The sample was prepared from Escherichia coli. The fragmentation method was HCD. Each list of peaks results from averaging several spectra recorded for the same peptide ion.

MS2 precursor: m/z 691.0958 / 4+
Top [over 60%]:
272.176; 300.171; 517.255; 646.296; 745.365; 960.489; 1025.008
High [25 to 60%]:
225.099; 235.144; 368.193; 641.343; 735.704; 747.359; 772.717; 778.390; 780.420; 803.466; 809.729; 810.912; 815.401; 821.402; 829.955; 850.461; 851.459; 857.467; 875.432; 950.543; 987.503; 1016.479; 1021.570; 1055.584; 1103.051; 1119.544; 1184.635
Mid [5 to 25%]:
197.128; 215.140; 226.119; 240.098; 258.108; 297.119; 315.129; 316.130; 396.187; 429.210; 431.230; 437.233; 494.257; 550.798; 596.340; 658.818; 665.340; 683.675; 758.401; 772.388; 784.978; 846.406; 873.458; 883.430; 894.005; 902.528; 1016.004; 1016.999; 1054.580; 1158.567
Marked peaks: y4+ 517.255, y5+ 646.296, y6+ 745.365, y7+ 873.458, y7++ 437.233, y8+ 987.503, y8++ 494.257, y9++ 550.798, y13++ 810.912, y14++ 875.432, y16++ 960.489, y17++ 1025.008, y17+++ 683.675, y19++ 1103.051, y19+++ 735.704, y20+++ 778.390, y21+++ 821.402, y22+++ 883.430, b2+ 300.171, b3+ 429.210, y17-H2O++ 1016.004, y20-NH3++ 1158.567, a2+ 272.176, EQ-H2O internal 240.098, EQ internal 258.108, EQG-H2O internal 297.119, EQG internal 315.129, WE internal 316.130
Candidates, best first:
- LWEQGVEGIEKYNDINKVEPMNR - 99%
Modified residues: none
Matched intensity: 53%
Protein match: Phosphoadenosine 5'-phosphosulfate reductase (cysH, P17854)
Location: 120-142
Protein's organism: Escherichia coli